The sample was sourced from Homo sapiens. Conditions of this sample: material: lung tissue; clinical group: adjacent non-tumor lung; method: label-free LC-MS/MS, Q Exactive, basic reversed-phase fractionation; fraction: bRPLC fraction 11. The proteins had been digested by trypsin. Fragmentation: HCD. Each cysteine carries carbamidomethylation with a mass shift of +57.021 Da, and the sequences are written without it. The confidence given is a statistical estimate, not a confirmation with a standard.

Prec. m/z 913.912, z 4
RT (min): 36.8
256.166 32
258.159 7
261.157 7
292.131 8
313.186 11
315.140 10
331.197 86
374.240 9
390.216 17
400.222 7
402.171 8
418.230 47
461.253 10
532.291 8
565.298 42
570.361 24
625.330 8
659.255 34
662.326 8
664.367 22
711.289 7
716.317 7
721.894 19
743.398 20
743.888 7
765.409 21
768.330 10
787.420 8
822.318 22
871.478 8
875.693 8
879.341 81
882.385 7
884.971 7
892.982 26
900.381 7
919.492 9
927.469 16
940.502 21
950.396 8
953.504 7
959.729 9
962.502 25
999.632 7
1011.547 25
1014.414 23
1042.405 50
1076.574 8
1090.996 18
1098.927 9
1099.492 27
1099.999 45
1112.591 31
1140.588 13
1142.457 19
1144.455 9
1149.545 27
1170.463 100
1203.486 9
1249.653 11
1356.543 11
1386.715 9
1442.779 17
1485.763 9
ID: [Carbamyl]-DRSPCYGYQWVSEEHEEAHHTAYLVFSPSK
P(correct): 99%
Modifications: carbamylation on the N-terminus; Molecular formula: C162H226N44O52S; Matched intensity: 55%; Cleavages seen: 17 of 29; From protein: Alpha-2-macroglobulin (A2M, P01023); Observed mass: 3651.619 Da; Order taken from the database: D1-R2, P4-C5, V11-A18, Y23-L24, P28-K30
Identified fragments:
  1170.463 b9+
  331.197 y3+
  879.341 b7+
  1042.405 b8+
  418.230 y4+
  565.298 y5+
  659.255 b5+
  1112.591 y10+
  1011.547 y9+
  1014.414 a8+
  664.367 y6+
  822.318 b6+
  940.502 y8+
  1090.996 y19-NH3++
  1249.653 y11+
  1356.543 b10+
  313.186 y3-H2O+
  315.140 b2+
  1386.715 y12+
  402.171 b3+
  292.131 int(YQ)
  625.330 y11++
  400.222 y4-H2O+